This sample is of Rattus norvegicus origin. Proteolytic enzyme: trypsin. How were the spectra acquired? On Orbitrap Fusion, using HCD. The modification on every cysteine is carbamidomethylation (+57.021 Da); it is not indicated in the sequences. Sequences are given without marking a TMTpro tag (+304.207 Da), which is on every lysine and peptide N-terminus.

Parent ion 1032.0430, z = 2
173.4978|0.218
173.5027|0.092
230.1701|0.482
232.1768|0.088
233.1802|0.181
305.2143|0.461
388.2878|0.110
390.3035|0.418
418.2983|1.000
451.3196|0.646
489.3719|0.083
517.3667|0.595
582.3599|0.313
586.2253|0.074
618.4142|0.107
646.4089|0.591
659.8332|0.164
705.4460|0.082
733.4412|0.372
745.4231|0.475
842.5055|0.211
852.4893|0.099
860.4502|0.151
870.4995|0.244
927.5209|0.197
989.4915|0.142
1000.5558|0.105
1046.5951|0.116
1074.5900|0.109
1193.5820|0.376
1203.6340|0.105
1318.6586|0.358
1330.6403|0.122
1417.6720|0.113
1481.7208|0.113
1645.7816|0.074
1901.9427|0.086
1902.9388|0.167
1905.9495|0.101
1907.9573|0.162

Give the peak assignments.
y1	451.3196
y2	582.3599
y3	745.4231
y4	860.4502
y5	989.4915
y7	1193.5820
y8	1330.6403
y9	1417.6720
y11	1645.7816
b1	418.2983
b2	517.3667
b3	646.4089
b4	733.4412
b5	870.4995
b6	927.5209
b7	1074.5900
b8	1203.6340
b9	1318.6586
b9++	659.8332
b10	1481.7208
b5-H2O	852.4893
a1	390.3035
a2	489.3719
a3	618.4142
a4	705.4460
a5	842.5055
a7	1046.5951
intact tag	305.2143

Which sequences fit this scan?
{"LVESHGFEDYMK": "99%"}

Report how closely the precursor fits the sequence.
m/z (calc) = 1032.0418; error = +1.2 ppm.

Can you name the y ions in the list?
y1, y2, y3, y4, y5, y7, y8, y9 and y11.

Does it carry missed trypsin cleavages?
No missed sites.